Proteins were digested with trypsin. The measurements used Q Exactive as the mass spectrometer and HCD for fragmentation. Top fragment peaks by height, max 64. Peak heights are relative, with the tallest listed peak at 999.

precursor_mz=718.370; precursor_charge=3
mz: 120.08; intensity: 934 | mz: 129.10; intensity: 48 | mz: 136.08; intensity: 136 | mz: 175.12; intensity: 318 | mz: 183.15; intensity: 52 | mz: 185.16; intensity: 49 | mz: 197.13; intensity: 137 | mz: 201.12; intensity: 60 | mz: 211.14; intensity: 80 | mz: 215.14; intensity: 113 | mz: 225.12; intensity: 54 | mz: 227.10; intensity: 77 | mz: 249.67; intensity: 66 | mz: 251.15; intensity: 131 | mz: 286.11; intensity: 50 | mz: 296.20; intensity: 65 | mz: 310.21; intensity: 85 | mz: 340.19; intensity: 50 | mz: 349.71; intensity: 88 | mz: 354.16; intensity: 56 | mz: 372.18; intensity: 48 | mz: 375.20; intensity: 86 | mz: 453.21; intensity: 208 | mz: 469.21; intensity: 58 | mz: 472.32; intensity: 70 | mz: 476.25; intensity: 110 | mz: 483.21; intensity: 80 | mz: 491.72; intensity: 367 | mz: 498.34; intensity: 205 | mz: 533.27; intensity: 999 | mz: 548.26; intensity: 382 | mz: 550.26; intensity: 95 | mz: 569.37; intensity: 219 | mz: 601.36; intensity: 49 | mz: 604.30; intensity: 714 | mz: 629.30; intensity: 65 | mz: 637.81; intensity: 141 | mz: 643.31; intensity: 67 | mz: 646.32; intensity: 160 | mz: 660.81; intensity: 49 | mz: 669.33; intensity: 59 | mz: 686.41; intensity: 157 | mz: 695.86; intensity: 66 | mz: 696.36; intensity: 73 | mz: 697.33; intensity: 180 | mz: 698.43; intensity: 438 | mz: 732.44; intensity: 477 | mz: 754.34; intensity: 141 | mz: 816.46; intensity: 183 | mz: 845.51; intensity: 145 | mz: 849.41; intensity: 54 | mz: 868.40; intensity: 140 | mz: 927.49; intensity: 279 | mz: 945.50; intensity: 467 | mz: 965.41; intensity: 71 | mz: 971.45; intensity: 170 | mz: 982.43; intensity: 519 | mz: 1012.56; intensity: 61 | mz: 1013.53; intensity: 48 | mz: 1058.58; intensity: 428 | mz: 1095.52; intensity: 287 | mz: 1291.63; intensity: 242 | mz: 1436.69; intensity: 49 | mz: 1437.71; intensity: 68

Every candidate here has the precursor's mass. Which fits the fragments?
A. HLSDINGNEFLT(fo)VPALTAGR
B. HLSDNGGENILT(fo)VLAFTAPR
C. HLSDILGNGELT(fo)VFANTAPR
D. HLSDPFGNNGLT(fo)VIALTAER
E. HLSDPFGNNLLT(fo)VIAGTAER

E. b and y ion matches: 3 for A, 3 for B, 4 for C, 11 for D and 19 for E.

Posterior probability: 0.90
Identified fragments: 120.08 is immonium F; 175.12 is y1; 201.12 is int(LS); 251.15 is b2; 286.11 is int(GNN); 375.20 is y3; 453.21 is b4; 476.25 is y4; 483.21 is b9-NH3^2; 491.72 is b9^2; 533.27 is y5; 548.26 is b10^2; 550.26 is b5; 604.30 is y6; 643.31 is int(PFGNNL); 660.81 is b12-NH3^2; 669.33 is b12^2; 697.33 is b6; 754.34 is b7; 816.46 is y8; 868.40 is b8; 927.49 is y9-H2O; 945.50 is y9; 965.41 is b9-NH3; 982.43 is b9; 1058.58 is y10; 1095.52 is b10